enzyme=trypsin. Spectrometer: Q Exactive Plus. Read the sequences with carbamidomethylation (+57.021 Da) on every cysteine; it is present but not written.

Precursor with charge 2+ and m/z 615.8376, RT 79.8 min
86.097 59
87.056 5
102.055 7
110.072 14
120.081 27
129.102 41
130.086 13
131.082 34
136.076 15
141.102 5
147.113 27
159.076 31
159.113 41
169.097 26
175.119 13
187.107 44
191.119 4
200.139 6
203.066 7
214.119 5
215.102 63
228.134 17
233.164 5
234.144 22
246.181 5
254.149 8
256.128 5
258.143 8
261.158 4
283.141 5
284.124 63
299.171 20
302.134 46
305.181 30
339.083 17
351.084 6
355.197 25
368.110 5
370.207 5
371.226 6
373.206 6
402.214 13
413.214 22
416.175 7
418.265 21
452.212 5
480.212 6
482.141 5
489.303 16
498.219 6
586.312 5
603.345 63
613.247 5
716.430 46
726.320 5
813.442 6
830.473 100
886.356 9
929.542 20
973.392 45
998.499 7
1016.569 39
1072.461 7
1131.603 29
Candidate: VDSVNINALASK (confidence 99%)
Mass error: -0.7 ppm | Matched intensity: 71% | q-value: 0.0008 | Neutral mass: 1229.661 Da
Annotation: 86.097 Imm-L/I; 87.056 Imm-N; 129.102 y1-18; 130.086 y1-17; 131.082 int(AS-28); 147.113 y1; 159.076 int(AS); 187.107 a2; 200.139 int(NI-28); 203.066 int(DS); 214.119 int(VN); 215.102 b2; 228.134 int(NI); 234.144 y2; 284.124 b3-18; 299.171 int(INA); 302.134 b3; 305.181 y3; 370.207 int(NALA); 413.214 int(NINA); 416.175 int(DSVN); 418.265 y4; 489.303 y5; 498.219 b5-17; 603.345 y6; 716.430 y7; 813.442 y8-17; 830.473 y8; 929.542 y9; 1016.569 y10; 1131.603 y11